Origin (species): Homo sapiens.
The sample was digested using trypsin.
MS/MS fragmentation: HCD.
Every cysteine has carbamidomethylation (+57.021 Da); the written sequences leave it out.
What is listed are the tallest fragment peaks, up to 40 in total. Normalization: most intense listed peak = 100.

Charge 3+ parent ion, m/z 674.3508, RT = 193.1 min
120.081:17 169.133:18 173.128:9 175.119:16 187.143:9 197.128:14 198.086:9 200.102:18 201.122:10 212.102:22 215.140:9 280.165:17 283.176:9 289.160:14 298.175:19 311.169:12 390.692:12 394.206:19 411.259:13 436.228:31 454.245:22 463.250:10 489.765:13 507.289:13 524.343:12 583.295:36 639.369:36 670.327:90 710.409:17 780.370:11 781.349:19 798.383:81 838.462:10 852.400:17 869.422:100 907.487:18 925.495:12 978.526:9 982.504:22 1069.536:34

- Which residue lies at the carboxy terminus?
  R = arginine.

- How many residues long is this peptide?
  A total of 18 residues.

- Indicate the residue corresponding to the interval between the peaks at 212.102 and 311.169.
  gap=99.067; residue=valine (V); residue mass=99.068

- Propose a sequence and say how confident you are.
  (carb)-APVTLLDAQSLAQSFFNR (0.99)

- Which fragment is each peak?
  y7 869.422, y5 670.327, y6 798.383, y4 583.295, internal PVTLLD 639.369, y9 1069.536, y3 436.228, b2 212.102, y8 982.504, internal PVT 298.175, b4-H2O 394.206, internal PV-CO 169.133, internal AQ 200.102, imm(F) 120.081, internal PVT-H2O 280.165, y7-NH3 852.400, y1 175.119, internal PV 197.128, y2 289.160, internal PVTL 411.259, b5-H2O 507.289, y6-H2O^2 390.692, internal PVTLL 524.343, b3 311.169, y6-H2O 780.370, internal VT 201.122, a3 283.176, internal TL-CO 187.143, internal TL 215.140, internal VT-CO 173.128

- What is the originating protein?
  Protein phosphatase 1F (PPM1F, P49593), residues 115 to 132.